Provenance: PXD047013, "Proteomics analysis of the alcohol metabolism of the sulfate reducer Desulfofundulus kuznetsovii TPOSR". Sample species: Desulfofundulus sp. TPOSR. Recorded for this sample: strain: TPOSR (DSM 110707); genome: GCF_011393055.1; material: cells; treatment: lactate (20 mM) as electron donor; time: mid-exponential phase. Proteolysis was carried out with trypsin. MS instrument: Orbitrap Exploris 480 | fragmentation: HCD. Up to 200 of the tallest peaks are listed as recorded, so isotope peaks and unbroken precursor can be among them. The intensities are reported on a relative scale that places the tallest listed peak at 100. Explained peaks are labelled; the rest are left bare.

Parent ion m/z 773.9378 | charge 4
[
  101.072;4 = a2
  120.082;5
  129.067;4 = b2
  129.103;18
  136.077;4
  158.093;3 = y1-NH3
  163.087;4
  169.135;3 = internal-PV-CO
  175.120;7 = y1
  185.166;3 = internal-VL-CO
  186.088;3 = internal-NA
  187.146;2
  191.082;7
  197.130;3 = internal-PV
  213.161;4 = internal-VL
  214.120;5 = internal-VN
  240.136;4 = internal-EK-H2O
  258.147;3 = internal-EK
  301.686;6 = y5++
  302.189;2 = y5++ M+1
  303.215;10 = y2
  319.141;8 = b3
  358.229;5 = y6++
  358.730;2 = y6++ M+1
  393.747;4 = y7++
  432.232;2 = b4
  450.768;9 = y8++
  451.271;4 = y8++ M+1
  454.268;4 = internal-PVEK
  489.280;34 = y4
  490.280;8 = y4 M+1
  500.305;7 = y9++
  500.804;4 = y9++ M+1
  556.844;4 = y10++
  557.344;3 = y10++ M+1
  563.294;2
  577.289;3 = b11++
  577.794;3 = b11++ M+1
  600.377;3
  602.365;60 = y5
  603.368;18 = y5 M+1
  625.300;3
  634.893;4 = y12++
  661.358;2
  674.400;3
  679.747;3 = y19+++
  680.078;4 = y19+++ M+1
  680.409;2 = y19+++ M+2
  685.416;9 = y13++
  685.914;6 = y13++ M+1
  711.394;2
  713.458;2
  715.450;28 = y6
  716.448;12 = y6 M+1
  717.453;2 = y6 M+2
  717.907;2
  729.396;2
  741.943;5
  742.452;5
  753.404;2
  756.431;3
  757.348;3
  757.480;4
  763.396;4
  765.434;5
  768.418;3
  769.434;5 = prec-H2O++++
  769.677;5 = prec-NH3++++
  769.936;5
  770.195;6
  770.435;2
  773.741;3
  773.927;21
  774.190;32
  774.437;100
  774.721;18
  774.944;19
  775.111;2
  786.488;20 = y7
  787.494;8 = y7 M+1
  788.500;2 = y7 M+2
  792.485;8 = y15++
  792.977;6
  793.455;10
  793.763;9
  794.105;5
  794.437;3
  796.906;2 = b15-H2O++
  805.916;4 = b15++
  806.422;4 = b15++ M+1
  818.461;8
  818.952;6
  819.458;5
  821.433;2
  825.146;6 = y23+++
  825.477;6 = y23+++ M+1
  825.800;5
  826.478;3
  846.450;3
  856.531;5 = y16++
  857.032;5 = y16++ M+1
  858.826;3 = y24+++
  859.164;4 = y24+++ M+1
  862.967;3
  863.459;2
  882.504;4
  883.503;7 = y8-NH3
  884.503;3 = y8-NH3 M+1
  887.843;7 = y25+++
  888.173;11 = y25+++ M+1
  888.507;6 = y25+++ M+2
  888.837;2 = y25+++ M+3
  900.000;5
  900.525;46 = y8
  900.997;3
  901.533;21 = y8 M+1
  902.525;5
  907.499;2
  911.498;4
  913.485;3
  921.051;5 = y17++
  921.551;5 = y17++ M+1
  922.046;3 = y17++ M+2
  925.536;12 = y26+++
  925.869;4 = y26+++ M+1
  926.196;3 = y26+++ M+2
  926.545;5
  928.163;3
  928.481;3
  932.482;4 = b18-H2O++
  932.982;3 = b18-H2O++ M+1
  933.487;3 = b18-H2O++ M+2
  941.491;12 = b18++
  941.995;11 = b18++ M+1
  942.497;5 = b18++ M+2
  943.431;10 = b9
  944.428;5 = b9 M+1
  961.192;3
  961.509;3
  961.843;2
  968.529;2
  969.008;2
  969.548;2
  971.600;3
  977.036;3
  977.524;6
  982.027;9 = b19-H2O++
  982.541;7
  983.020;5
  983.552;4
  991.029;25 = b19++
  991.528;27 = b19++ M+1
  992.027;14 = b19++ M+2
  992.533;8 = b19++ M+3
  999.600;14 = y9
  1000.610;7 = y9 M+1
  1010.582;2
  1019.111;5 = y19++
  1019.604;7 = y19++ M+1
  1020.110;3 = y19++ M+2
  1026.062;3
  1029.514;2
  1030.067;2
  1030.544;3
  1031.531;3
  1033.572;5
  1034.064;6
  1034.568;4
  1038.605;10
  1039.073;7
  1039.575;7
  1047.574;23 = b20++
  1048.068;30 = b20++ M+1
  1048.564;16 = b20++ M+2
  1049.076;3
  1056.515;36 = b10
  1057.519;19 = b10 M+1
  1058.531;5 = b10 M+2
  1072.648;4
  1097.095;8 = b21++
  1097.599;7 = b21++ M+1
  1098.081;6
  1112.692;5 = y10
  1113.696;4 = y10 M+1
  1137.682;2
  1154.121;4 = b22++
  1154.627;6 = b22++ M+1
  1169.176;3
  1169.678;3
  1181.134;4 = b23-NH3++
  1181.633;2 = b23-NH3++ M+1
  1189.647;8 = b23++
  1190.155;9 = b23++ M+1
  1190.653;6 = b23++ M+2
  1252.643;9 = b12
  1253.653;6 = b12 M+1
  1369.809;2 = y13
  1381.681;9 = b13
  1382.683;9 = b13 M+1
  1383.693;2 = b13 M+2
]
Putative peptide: GAW(kyn)LSTHGELPVEKTLTGVLVNAIIGEKR (90%)
Molecular formula: C138H230N38O42; Theoretical neutral mass: 3091.7030 Da; Precursor error: +6.2 ppm; Explained intensity: 64%; Cleavages seen: 24 of 28; Observed mass: 3091.722 Da; Order not shown by the fragments: G1-A2, H7-E9, G26-E27